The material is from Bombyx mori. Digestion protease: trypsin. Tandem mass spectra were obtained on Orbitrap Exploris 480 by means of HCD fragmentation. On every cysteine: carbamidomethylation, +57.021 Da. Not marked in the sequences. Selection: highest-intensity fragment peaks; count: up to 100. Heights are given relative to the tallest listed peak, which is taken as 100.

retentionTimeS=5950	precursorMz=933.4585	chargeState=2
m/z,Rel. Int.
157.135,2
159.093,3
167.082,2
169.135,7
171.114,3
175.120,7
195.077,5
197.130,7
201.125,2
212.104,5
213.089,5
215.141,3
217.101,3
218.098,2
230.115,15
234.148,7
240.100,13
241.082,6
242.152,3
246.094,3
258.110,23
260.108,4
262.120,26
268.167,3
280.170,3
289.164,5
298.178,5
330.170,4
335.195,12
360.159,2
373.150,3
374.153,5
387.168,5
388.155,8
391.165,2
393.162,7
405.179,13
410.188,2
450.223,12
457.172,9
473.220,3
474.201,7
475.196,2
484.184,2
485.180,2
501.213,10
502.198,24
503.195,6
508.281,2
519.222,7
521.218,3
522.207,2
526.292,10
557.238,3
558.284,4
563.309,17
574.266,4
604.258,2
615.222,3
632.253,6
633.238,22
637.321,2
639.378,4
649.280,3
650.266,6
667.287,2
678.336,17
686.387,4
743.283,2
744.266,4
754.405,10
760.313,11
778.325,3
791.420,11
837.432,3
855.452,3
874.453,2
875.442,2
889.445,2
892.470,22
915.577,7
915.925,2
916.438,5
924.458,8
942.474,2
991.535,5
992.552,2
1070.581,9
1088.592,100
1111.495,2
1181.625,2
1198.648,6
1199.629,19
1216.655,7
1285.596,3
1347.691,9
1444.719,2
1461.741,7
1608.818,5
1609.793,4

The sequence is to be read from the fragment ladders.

Precursor m/z 933.4585, charge 2+, neutral mass 1864.902 Da.

With water plus a proton (19.018) as the starting point, the y ladder from the C-terminus reads:
y2 234.148: +215.130 = perhaps K + S (order unknown)
y3 335.195: +101.047 = T
y4 450.223: +115.028 = D
y5 563.309: +113.086 = L/I
y6 678.336: +115.027 = D
y7 791.420: +113.084 = L/I
y8 892.470: +101.050 = T
y9 991.535: +99.065 = V
y10 1088.592: +97.057 = P
y11 1216.655: +128.063 = Q
y12 1347.691: +131.036 = M
y13 1461.741: +114.050 = N
y14 1608.818: +147.077 = F
Between the last y ion and the whole peptide (MH+): 257.09 = perhaps C(+57.02) + P, or E + Q (order unknown)

b fragments, read from the N-terminus, starting with one proton (1.007):
b2 258.110: +257.103 = perhaps A + W, or C(+57.02) + P, or E + Q (order unknown)
b3 405.179: +147.069 = F
b4 519.222: +114.043 = N
b5 650.266: +131.044 = M
b6 778.325: +128.059 = Q

That gives [gap 257.103]FNMQPVTLDLDT[gap 215.130]; these steps do not settle the rest. Each L may be isoleucine.

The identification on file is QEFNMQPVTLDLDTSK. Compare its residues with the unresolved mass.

257.103 = QE (calculated 257.101)
215.130 = SK (calculated 215.127)
Calculated mass 1864.888 Da; observed 1864.902 Da.

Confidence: 99%
What each peak is: y10 (1088.592), int(FN) (262.120), b4-17 (502.198), b2 (258.110), y8 (892.470), b5-17 (633.238), y11-17 (1199.629), y5 (563.309), y6 (678.336), a2 (230.115), b2-18 (240.100), b3 (405.179), y3 (335.195), y4 (450.223), b6-18 (760.313), y7 (791.420), int(PVTLD) (526.292), b4-18 (501.213), y10-18 (1070.581), y12 (1347.691), b3-17 (388.155), precursor-18^2 (924.458), int(PV) (197.130), y2 (234.148), y13 (1461.741), int(PV-28) (169.135), y11 (1216.655), int(FNM) (393.162), b4 (519.222), y11-18 (1198.648), b5 (650.266), b2-17 (241.082), b5-18 (632.253), int(PVT) (298.178), y14 (1608.818), b3-18 (387.168), y9 (991.535), int(NMQ) (374.153), int(TLD) (330.170), int(MQ) (260.108), int(PVTLDL) (639.378), int(NM) (246.094), b6 (778.325), int(PVT-18) (280.170), b11-18 (1285.596), int(TL) (215.141), int(NM-28) (218.098), int(EFNM) (522.207), int(VT) (201.125), int(EFN) (391.165), y13-17 (1444.719), y8-17 (875.442), y8-18 (874.453)